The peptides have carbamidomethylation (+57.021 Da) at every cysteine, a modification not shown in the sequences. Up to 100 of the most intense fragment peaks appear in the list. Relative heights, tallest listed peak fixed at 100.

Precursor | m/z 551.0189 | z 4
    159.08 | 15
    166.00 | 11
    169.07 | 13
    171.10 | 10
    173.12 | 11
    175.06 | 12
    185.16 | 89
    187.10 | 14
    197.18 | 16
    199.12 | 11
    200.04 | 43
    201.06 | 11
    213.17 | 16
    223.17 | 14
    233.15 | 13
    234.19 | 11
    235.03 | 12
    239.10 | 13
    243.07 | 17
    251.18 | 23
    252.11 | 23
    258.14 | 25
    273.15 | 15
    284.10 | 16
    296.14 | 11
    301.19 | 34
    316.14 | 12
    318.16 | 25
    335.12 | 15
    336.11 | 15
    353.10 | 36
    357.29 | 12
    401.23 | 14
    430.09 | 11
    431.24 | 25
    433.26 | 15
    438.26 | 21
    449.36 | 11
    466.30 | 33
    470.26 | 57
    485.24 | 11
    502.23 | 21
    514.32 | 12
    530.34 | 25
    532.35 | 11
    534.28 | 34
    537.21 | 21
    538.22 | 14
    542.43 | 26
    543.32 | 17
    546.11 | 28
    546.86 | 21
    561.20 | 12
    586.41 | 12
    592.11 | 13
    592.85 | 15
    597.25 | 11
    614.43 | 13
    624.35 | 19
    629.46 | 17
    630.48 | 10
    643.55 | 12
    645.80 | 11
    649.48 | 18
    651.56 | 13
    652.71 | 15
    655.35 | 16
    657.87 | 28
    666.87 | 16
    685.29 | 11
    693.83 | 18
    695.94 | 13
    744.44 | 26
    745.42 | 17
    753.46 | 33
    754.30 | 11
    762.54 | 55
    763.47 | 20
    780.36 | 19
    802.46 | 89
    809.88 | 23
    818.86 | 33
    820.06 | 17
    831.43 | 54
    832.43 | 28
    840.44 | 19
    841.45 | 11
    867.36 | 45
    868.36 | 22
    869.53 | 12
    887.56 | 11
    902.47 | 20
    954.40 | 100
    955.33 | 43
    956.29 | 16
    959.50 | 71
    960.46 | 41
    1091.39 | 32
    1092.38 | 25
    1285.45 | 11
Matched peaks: 316.14 = y2; 502.23 = y3; 649.48 = y4; 780.36 = y5; 867.36 = y6; 954.40 = y7; 1091.39 = y8; 1285.45 = y10; 643.55 = y10(2+); 693.83 = y11(2+); 762.54 = y12(2+); 818.86 = y13(2+); 887.56 = y14(2+); 213.17 = b2; 624.35 = b11(2+); 485.24 = y3-NH3; 296.14 = b3-H2O; 185.16 = y1 or a2; 159.08 = imm W; 868.36 = y6 isotope; 955.33 = y7 isotope; 1092.38 = y8 isotope
Putative IDs: {"VLTNHIHTGHHSSMFWMR(+10)": "secure"}
Share of listed intensity explained: 28%
Backbone bonds with an ion: 13 of 17
Source protein: Protein arginine N-methyltransferase 5 (PRMT5, O14744)
Taxon: Homo sapiens
Precursor neutral mass: 2200.046 Da
Order taken from the database: V1-L2, T3-N4, G9-H10, M17-R18

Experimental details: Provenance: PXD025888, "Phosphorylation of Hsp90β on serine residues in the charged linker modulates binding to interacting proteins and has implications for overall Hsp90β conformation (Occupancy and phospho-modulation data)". Sample: Homo sapiens. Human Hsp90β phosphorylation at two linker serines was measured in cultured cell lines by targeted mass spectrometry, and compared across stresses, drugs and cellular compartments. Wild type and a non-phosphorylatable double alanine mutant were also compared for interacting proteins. For these measurements the instrument was Orbitrap Fusion. Fragment masses are of low resolution, good to about 0.5 m/z.